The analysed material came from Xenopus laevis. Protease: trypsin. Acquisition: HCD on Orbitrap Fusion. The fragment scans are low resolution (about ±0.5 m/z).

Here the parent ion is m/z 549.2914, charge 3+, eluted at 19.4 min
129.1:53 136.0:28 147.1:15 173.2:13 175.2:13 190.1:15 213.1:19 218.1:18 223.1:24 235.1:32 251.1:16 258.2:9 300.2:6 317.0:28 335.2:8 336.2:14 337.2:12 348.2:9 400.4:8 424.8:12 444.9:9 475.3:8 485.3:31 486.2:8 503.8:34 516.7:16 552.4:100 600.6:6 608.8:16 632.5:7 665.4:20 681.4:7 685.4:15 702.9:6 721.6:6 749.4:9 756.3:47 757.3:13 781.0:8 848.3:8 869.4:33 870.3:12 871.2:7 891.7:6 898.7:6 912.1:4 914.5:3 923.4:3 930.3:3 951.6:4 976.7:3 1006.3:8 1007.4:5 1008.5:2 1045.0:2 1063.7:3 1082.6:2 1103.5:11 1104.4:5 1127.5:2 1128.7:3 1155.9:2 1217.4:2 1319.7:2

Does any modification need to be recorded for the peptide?
None.

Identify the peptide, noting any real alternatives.
1. NCVILPHIGSATHGAR, 0.99

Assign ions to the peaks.
y1 at 175.2, a2 at 190.1, b2 at 218.1, b3-NH3 at 300.2, b3 at 317.0, y10³⁺ at 336.2, y10²⁺ at 503.8, y11²⁺ at 552.4, y12²⁺ at 608.8, y13²⁺ at 665.4, a7 at 749.4, y8 at 756.3, y8+i at 757.3, y9 at 869.4, y9+i at 870.3, y11 at 1103.5, y11+i at 1104.4

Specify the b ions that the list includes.
b2 and b3.

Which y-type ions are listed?
y1, y8, y9, y10, y11, y12 and y13.

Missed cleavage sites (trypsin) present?
Zero missed sites.

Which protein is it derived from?
Glyoxylate reductase/hydroxypyruvate reductase (LOC398508, Q6NTT1), residues 302 to 317 (not unique: other genes encoding it, 2).